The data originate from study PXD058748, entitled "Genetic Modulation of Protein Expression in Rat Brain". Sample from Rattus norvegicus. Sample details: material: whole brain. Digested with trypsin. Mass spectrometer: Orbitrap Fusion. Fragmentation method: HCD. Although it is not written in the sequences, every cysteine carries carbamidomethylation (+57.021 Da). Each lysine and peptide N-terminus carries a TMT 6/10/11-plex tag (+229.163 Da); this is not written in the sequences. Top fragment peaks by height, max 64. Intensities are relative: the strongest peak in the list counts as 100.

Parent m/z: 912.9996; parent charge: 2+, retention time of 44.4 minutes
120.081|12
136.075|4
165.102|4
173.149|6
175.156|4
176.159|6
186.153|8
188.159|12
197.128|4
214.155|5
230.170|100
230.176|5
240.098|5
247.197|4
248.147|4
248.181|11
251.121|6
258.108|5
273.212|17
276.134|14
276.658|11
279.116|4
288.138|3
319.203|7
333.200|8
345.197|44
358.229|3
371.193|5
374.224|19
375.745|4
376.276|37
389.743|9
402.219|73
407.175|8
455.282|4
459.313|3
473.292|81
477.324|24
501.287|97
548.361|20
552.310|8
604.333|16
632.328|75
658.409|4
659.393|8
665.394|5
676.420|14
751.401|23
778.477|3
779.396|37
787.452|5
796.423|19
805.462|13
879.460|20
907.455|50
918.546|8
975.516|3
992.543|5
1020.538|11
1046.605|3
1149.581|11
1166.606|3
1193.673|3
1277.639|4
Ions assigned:
imm. F: 120.081
tag ion: 230.170
int EQ-H2O: 240.098
int MF-CO: 251.121
int EQ: 258.108
int FQ: 276.134
int MF: 279.116
int GVM: 288.138
b1: 345.197
int QIE: 371.193
a2: 374.224
y1: 376.276
b2: 402.219
int MFQ: 407.175
y2-H2O: 459.313
a3: 473.292
y2: 477.324
b3: 501.287
y3: 548.361
a4: 604.333
b4: 632.328
y4-H2O: 658.409
y4-NH3: 659.393
y4: 676.420
a5: 751.401
b5: 779.396
y5-H2O: 787.452
y5: 805.462
a6: 879.460
b6: 907.455
y6: 918.546
a7: 992.543
b7: 1020.538
y7: 1046.605
b8: 1149.581
y8: 1193.673
b9: 1277.639
Ranking:
1. DGVMFQIEQATK [0.99]
Calculated mass: 1823.9857 Da | Precursor mass error: -0.6 ppm | Intensity explained: 83% | Bonds covered: 11 of 11 | From protein: Mammalian ependymin-related protein 1 (Epdr1, Q5XII0) | Protein positions: 100-111 | Species: Rattus norvegicus | Precursor neutral mass: 1823.985 Da